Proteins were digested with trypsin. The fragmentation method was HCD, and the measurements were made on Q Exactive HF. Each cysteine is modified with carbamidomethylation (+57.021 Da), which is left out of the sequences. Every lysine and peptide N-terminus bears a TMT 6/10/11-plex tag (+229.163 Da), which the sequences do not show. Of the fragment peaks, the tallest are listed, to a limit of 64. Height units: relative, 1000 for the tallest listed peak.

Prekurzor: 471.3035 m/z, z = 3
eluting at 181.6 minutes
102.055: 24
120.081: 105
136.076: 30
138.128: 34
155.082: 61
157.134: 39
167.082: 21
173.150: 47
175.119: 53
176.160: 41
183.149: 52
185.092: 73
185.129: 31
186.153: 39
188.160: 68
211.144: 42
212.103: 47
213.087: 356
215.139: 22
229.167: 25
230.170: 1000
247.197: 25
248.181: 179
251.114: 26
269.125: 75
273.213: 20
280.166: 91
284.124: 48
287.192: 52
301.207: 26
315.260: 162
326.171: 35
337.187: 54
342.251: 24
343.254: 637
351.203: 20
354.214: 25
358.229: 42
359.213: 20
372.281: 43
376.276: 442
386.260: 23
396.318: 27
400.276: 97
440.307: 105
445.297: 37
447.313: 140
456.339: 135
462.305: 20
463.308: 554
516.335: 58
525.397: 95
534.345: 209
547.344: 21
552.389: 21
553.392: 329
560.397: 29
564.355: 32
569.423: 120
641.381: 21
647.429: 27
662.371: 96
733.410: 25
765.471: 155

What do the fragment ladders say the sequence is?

Precursor: m/z 471.3035; charge: 3+; neutral mass: 1410.889 Da.

The y-ion series, read from the C-terminus, with a start of 19.018 (water plus a proton):
y1 376.276: +357.258 = K(+229.16)
y2 463.308: +87.032 = S
y3 534.345: +71.037 = A
y4 647.429: +113.084 = L/I
From the last y ion up to MH+: 764.47 = an unresolved gap

b series from the N-terminal end, starting value H+ (1.007):
b1 343.254: +342.247 = L/I with the terminal +229.16
b2 440.307: +97.053 = P
b3 553.392: +113.085 = L/I
b5 765.471: +212.079 = tentatively D + P, order unknown

These steps get as far as LPL[212.079 Da]LASK, leaving the gaps open. Read L as L or I.

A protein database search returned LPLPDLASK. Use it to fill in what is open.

Gap 212.079 -> PD (212.080)
Whole peptide: calculated 1410.885 Da, measured 1410.889.

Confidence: 99%
Peak assignments: 157.134 -> int. LA-CO; 183.149 -> int. PL-CO; 185.092 -> int. PD-CO; 185.129 -> int. LA; 211.144 -> int. PL; 213.087 -> int. PD; 230.170 -> intact tag; 315.260 -> a1; 326.171 -> int. LPD; 343.254 -> b1; 376.276 -> y1; 440.307 -> b2; 445.297 -> y2-H2O; 463.308 -> y2; 516.335 -> y3-H2O; 525.397 -> a3; 534.345 -> y3; 553.392 -> b3; 647.429 -> y4; 765.471 -> b5